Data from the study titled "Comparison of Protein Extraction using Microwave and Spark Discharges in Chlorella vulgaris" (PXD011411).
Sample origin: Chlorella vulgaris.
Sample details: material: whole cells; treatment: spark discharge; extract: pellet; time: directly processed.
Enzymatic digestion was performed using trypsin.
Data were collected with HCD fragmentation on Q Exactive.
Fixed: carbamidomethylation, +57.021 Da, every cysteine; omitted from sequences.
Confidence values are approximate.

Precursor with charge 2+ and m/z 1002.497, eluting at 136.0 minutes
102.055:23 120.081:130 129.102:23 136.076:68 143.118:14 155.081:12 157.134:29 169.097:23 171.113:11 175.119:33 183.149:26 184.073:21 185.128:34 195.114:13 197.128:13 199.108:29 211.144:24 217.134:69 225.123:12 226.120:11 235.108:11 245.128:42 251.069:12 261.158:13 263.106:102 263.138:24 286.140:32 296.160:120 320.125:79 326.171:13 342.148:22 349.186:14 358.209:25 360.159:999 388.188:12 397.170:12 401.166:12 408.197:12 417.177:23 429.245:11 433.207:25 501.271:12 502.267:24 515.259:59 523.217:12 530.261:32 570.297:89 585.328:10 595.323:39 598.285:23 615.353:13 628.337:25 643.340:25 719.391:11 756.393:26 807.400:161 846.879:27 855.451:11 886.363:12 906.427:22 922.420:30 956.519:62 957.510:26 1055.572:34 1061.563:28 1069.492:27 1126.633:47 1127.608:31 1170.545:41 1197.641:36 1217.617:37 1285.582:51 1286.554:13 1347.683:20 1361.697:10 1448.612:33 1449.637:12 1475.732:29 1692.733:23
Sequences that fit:
* ELDGIDYAAVTVQLPGGER at M+1 [0.35]
Observed mass: 2002.979 Da (M+1 peak)
Matched peaks: {"102.06": "a1", "136.08": "immonium Y", "175.12": "y1", "225.12": "b2-H2O", "397.17": "b4-H2O", "515.26": "y5", "628.34": "y6", "756.39": "y7", "855.45": "y8", "956.52": "y9", "1055.57": "y10", "1126.63": "y11", "1197.64": "y12", "1475.73": "y14"}